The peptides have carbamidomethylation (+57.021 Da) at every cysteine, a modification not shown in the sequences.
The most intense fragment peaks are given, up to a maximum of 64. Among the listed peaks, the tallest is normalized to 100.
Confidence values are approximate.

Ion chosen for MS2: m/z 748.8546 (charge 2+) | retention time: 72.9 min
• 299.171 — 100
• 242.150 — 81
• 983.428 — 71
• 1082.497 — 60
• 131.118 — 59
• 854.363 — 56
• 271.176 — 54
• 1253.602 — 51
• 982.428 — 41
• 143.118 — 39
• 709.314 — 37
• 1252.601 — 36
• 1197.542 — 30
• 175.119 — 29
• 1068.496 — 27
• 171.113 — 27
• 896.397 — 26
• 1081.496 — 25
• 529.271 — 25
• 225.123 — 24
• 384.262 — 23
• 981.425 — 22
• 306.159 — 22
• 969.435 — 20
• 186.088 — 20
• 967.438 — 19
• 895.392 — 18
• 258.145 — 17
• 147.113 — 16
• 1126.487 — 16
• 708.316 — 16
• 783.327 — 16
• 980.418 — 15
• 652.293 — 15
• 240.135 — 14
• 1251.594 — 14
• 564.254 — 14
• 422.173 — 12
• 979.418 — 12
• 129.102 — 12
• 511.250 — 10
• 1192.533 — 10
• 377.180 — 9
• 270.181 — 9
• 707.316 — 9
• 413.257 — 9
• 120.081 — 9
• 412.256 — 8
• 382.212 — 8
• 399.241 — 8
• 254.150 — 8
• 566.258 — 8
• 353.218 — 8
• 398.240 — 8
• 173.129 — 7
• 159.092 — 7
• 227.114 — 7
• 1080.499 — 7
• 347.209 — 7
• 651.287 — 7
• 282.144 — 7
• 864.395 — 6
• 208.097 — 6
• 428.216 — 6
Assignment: VASLFDSNQICDK
Confidence: 90%
PTMs: only the fixed ones
Theoretical neutral mass: 1495.6977 Da
Precursor error: -2.0 ppm
Share of listed intensity explained: 13%
Backbone bonds with an ion: 7 of 12
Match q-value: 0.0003
Protein match: EPM2A-interacting protein 1 (Epm2aip1, Q8VEH5)
Location: 548-560
Precursor neutral mass: 1495.695 Da
Stretches of unproven order: V1-A2, S7-I10, C11-D12
Annotated peaks: {"y1": 147.113, "y3": 422.173, "y7": 864.395, "y8": 979.418, "y9": 1126.487, "b2": 171.113, "b3": 258.145, "y1-H2O": 129.102, "b3-H2O": 240.135, "b4-H2O": 353.218, "a2": 143.118, "immonium F": 120.081}
Looks chimeric with: AGGIETIANEYSDR/2 at m/z 748.35, with y1 175.119, b3 186.088, b4 299.171, y3 377.180, b5 428.216, y6 783.327, y7 854.363, y9 1068.496, y10 1197.542

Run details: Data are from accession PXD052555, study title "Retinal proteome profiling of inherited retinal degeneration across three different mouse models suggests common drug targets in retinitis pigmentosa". Sample species: Mus musculus. Recorded for this sample: material: retina; genotype: wild type; health: healthy; time: postnatal day 38; setting: dark rearing to postnatal day 28, then cyclic light rearing for 9 days; sex: male. For digestion, trypsin was used. Tandem mass spectra were obtained on Q Exactive by means of HCD fragmentation.